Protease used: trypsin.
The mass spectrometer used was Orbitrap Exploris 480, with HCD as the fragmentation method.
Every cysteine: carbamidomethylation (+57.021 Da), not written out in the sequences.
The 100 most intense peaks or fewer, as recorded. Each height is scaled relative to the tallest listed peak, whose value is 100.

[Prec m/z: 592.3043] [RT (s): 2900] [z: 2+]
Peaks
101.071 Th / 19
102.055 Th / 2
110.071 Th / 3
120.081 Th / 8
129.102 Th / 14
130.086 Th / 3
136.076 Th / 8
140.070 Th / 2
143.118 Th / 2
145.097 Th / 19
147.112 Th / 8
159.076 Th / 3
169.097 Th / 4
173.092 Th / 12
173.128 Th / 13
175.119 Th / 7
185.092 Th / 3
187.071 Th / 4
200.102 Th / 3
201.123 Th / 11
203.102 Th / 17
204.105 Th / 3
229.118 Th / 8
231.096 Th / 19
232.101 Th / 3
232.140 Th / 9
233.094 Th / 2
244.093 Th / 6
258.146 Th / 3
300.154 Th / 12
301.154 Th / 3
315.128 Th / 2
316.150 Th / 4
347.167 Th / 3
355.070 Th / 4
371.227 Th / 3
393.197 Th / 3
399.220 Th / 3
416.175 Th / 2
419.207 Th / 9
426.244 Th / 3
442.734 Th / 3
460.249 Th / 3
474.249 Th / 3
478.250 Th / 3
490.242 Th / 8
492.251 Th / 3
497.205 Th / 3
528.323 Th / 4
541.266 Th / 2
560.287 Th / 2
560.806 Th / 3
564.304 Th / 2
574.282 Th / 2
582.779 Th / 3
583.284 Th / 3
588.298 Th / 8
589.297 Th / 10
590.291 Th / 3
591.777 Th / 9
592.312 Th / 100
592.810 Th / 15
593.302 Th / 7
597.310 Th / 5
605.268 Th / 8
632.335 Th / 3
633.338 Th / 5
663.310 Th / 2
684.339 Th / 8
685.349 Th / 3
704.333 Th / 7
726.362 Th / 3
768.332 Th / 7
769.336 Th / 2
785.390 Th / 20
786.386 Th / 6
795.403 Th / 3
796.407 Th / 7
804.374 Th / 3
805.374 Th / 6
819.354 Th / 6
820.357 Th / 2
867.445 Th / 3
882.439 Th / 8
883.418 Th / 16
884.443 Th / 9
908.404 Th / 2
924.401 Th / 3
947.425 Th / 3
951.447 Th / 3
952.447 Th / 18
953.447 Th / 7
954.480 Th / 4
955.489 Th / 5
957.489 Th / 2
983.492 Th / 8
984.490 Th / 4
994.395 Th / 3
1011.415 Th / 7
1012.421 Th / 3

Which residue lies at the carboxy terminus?
Arginine, symbol R.

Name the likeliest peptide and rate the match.
LDAVTSHIDGR - almost certain

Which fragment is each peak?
{"785.39": "y7", "300.15": "b3", "201.12": "a2", "232.14": "y2", "684.34": "y6", "229.12": "b2", "175.12": "y1", "597.31": "y5", "955.49": "y9", "110.07": "immonium H", "460.25": "y4", "478.25": "y9(2+)", "347.17": "y3", "393.20": "y7(2+)", "399.22": "b4", "685.35": "y6 iso1", "442.73": "y8(2+)", "371.23": "a4"}

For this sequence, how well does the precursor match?
The deviation from the calculated m/z of 592.3069 is -4.4 ppm.